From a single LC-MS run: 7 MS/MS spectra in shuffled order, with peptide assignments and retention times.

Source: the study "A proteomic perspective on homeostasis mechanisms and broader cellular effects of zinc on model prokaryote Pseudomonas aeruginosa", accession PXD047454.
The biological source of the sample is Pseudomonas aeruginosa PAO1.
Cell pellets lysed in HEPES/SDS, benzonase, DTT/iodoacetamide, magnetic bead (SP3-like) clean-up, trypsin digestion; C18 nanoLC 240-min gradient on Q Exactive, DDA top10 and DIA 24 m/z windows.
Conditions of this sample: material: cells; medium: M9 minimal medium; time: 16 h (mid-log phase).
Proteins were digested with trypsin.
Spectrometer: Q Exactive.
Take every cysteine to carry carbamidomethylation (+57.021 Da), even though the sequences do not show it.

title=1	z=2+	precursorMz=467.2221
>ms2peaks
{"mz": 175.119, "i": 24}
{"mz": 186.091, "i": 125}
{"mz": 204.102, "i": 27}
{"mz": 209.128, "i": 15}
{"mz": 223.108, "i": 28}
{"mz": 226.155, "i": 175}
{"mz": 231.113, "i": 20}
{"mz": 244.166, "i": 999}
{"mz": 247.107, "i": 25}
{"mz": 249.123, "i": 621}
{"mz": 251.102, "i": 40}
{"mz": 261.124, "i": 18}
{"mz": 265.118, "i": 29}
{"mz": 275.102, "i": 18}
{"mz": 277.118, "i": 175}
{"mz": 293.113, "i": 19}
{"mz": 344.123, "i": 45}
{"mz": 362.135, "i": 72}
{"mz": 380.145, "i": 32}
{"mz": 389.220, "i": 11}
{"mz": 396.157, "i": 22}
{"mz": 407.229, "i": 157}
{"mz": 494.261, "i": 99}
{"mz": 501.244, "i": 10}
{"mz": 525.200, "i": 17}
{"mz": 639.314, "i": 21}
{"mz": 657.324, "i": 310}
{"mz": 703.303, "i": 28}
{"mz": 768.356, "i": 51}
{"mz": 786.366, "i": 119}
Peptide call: FEYSYPK [very strong, 99%]
Annotated peaks:
244.17,y2+
407.23,y3+
494.26,y4+
657.32,y5+
786.37,y6+
277.12,b2+
226.16,y2-H2O+
389.22,y3-H2O+
639.31,y5-H2O+
768.36,y6-H2O+
249.12,a2+
223.11,internal-YS-CO
251.10,internal-YS
261.12,internal-YP
265.12,internal-EY-CO
275.10,internal-EY-H2O
293.11,internal-EY
362.14,internal-EYS-H2O
380.15,internal-EYS
Eluted at 76.6 min

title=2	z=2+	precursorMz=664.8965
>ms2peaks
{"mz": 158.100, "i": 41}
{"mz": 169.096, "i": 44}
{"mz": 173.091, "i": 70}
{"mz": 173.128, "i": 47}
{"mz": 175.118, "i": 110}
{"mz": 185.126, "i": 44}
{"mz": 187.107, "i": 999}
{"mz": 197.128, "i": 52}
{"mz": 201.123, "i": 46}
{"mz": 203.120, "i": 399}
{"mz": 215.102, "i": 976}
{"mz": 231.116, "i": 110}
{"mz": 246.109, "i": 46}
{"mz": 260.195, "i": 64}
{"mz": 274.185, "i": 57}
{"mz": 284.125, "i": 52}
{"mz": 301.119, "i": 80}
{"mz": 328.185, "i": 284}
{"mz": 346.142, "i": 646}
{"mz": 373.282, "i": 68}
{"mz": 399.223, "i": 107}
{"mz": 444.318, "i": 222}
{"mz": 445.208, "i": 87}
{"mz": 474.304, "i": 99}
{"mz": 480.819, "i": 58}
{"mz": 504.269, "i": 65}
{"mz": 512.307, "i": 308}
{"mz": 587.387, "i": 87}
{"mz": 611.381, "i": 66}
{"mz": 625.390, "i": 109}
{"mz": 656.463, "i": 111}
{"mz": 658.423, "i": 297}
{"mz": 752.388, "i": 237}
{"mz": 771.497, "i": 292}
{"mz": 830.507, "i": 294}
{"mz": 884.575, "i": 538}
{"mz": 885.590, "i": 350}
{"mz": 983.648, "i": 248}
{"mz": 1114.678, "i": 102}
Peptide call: DVMVLDVLALIK [very strong, 99%]
Annotated peaks:
260.20,y2+
373.28,y3+
444.32,y4+
656.46,y6+
771.50,y7+
884.58,y8+
983.65,y9+
1114.68,y10+
215.10,b2+
346.14,b3+
445.21,b4+
187.11,a2+
185.13,internal-LA
203.12,internal-VM-CO
231.12,internal-VM
328.19,internal-VLD
399.22,internal-DVLA
Probably co-isolated: TGSLGDVMAESITAALTVVR/3 at m/z 664.35, with y1+ 175.12, b3+ 246.11, y2+ 274.19, y4+ 474.30, y5+ 587.39, y6+ 658.42, y8+ 830.51
Eluted at 206.4 min

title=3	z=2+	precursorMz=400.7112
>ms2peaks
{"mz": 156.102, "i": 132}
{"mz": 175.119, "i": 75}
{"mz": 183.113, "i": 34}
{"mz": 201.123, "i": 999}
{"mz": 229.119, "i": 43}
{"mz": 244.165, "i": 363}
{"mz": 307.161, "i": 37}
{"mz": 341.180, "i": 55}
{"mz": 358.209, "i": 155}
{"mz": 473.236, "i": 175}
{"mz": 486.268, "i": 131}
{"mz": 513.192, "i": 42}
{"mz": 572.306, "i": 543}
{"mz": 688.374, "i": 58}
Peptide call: DIVDNPK [very strong, 99%]
Annotated peaks:
244.17,y2+
358.21,y3+
473.24,y4+
572.31,y5+
229.12,b2+
341.18,y3-NH3+
201.12,a2+
Eluted at 26.8 min

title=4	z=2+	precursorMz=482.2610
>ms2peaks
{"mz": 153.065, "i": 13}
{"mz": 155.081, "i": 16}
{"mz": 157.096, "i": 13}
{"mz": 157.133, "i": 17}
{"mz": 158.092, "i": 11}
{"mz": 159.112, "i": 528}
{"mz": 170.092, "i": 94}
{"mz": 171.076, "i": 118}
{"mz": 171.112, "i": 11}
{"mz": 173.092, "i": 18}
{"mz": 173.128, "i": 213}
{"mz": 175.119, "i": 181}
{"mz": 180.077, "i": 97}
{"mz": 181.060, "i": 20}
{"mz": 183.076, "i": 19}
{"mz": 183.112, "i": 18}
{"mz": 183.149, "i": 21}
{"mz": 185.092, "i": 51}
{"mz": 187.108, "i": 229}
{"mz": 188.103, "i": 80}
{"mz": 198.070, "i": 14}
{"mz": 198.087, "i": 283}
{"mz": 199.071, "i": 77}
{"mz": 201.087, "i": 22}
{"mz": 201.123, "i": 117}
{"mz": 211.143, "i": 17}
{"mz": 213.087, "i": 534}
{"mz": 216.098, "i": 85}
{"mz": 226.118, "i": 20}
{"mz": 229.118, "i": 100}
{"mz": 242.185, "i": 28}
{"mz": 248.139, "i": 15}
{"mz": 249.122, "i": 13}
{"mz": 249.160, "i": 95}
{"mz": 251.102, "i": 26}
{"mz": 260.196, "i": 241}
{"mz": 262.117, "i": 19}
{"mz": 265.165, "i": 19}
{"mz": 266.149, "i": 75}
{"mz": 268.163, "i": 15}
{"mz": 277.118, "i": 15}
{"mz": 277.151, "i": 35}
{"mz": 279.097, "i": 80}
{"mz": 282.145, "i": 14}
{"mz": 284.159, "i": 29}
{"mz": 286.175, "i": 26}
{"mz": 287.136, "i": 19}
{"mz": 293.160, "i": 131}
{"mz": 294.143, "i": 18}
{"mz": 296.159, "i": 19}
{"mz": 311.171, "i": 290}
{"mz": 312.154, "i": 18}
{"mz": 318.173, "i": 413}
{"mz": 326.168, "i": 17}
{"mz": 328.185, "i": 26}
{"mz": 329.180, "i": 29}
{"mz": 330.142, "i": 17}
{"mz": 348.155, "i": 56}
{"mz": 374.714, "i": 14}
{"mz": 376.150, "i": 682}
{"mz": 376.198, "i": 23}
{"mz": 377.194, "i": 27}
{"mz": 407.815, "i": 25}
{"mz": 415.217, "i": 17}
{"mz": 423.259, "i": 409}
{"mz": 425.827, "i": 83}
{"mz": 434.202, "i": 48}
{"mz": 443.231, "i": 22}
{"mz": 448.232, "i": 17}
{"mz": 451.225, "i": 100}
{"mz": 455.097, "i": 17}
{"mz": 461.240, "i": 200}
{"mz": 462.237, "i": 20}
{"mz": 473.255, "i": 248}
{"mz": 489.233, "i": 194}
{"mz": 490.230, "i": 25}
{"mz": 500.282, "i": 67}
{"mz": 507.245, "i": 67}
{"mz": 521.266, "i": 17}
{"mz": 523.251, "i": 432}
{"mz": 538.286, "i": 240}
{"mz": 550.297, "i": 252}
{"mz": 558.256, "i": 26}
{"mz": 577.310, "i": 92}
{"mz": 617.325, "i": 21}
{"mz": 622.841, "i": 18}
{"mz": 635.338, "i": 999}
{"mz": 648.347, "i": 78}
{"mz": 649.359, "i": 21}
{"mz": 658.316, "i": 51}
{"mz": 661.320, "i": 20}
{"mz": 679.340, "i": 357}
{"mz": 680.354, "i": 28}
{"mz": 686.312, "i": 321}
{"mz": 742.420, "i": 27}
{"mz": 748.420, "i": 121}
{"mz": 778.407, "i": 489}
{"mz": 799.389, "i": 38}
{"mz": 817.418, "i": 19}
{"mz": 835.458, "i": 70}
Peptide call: QSLPDYLK [very strong, 99%]
Annotated peaks:
260.20,y2+
423.26,y3+
538.29,y4+
635.34,y5+
318.17,y5++
748.42,y6+
374.71,y6++
835.46,y7+
216.10,b2+
329.18,b3+
242.19,y2-H2O+
617.33,y5-H2O+
198.09,b2-H2O+
199.07,b2-NH3+
311.17,b3-H2O+
312.15,b3-NH3+
523.25,b5-H2O+
686.31,b6-H2O+
799.39,b7-H2O+
188.10,a2+
473.26,precursor-H2O++
173.13,internal-SL-CO
183.11,internal-SL-H2O
183.15,internal-LP-CO
185.09,internal-PD-CO
201.12,internal-SL
211.14,internal-LP
213.09,internal-PD
251.10,internal-DY-CO
279.10,internal-DY
326.17,internal-LPD
376.15,internal-PDY
489.23,internal-LPDY
Eluted at 96.8 min

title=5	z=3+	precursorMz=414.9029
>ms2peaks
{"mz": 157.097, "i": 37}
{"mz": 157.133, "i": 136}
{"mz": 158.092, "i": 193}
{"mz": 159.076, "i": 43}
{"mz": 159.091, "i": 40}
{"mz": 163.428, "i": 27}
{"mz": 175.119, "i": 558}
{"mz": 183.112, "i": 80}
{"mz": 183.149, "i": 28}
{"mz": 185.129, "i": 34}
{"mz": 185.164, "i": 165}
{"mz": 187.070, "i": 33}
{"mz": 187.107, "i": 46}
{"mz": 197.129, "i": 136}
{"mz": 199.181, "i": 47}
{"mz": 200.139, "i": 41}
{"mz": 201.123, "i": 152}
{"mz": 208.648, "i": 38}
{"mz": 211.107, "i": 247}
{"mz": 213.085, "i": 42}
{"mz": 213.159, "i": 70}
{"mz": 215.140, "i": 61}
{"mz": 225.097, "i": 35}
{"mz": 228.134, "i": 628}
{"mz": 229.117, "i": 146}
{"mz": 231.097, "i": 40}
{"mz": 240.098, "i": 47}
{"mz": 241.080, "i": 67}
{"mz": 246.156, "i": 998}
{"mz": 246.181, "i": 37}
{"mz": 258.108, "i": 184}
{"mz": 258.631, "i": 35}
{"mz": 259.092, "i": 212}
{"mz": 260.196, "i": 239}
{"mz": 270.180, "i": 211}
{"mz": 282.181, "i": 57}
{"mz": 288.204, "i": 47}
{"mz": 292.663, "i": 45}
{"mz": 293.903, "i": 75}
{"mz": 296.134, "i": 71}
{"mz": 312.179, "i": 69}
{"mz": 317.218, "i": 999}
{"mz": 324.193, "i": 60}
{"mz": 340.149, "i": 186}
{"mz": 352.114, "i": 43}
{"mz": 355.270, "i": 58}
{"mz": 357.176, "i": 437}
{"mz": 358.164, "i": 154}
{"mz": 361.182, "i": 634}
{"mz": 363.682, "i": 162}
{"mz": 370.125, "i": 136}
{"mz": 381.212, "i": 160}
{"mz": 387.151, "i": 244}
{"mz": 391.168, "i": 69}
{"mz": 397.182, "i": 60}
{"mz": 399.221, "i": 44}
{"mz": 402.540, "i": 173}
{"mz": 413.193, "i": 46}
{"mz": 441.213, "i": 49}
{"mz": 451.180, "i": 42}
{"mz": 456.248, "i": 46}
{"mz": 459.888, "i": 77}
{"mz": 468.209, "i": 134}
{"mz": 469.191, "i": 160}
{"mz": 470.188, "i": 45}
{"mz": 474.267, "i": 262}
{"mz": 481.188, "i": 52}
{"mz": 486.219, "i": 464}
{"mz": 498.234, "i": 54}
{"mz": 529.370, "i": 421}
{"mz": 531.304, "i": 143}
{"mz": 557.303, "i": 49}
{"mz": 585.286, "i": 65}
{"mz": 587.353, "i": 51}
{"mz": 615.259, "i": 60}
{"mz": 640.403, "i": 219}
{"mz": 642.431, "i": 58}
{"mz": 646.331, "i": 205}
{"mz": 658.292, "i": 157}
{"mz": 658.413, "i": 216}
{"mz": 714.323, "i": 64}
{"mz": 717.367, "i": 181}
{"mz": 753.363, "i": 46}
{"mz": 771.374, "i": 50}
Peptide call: VQEEVEIVGIK [very strong, 99%]
Annotated peaks:
260.20,y2+
317.22,y3+
208.65,y4++
529.37,y5+
658.41,y6+
228.13,b2+
357.18,b3+
486.22,b4+
585.29,b5+
714.32,b6+
640.40,y6-H2O+
211.11,b2-NH3+
340.15,b3-NH3+
468.21,b4-H2O+
469.19,b4-NH3+
200.14,a2+
270.18,internal-IVG
387.15,internal-QEE
399.22,internal-EIVG
Eluted at 103.3 min

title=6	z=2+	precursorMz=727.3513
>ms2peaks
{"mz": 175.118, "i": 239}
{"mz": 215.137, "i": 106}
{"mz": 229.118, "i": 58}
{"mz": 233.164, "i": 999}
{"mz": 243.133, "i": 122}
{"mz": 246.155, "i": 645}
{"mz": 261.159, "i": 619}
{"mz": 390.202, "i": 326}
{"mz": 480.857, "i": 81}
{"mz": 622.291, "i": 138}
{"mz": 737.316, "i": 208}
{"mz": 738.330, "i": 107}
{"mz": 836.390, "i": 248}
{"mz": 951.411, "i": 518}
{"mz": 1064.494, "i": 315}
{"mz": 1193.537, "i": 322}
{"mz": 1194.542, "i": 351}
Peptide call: FLEIDVDNFDAR [very strong, 99%]
Annotated peaks:
175.12,y1+
246.16,y2+
622.29,y5+
737.32,y6+
836.39,y7+
951.41,y8+
1064.49,y9+
1193.54,y10+
261.16,b2+
390.20,b3+
233.16,a2+
215.14,internal-LE-CO
229.12,internal-ID
243.13,internal-LE
1194.54,y10+ iso1
Eluted at 152.8 min

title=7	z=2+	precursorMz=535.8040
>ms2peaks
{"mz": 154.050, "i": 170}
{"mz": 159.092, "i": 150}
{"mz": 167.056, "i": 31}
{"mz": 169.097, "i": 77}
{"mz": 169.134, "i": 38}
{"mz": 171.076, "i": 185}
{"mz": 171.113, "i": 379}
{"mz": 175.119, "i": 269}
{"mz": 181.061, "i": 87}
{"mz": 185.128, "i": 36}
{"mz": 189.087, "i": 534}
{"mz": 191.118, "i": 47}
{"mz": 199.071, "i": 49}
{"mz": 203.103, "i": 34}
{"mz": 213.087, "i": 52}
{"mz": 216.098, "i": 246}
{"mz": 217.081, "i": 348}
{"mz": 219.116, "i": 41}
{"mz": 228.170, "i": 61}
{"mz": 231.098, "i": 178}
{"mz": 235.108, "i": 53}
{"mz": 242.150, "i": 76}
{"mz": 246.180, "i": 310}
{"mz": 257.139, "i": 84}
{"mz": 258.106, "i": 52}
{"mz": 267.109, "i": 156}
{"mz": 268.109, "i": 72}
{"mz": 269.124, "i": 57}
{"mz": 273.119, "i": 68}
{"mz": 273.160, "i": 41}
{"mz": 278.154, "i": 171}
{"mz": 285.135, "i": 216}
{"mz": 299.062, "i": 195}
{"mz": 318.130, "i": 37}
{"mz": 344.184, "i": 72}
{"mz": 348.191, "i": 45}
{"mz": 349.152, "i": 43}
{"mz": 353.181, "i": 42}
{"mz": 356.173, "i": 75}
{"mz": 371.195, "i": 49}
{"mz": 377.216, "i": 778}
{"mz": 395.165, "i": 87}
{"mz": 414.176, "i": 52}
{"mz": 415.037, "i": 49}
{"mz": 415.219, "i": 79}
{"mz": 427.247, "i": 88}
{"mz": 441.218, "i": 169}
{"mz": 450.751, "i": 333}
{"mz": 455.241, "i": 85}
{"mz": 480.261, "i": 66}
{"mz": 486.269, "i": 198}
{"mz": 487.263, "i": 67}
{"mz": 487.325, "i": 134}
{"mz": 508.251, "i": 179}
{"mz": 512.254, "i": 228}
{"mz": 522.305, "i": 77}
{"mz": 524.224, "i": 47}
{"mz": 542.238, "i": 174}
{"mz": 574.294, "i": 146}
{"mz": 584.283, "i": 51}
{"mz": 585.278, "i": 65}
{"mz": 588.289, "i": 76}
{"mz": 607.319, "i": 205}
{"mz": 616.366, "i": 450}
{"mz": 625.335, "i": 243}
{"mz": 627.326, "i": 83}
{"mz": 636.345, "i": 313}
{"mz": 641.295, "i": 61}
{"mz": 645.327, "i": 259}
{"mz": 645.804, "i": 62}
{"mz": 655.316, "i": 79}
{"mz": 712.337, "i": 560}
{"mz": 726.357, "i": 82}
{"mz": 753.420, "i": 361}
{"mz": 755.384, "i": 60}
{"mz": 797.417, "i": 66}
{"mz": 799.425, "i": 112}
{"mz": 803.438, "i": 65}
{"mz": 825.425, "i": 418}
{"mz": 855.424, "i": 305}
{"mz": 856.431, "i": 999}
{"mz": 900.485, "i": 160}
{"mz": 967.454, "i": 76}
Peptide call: VAFHEGALVK [very strong, 99%]
Annotated peaks:
246.18,y2+
487.33,y5+
616.37,y6+
753.42,y7+
377.22,y7++
900.49,y8+
450.75,y8++
486.27,y9++
171.11,b2+
455.24,b4+
584.28,b5+
712.34,b7+
825.43,b8+
228.17,y2-H2O+
427.25,a4+
242.15,internal-GAL
258.11,internal-EGA
356.17,internal-AFH
371.20,internal-EGAL
395.17,internal-HEGA
414.18,internal-FHE
Probably co-isolated: SETEIAYMK/2 at m/z 536.25, with b2+ 217.08, y2+ 278.15, b3+ 318.13, y3+ 441.22, y4+ 512.25, y5+ 625.34, y7+ 855.42
Eluted at 68.3 min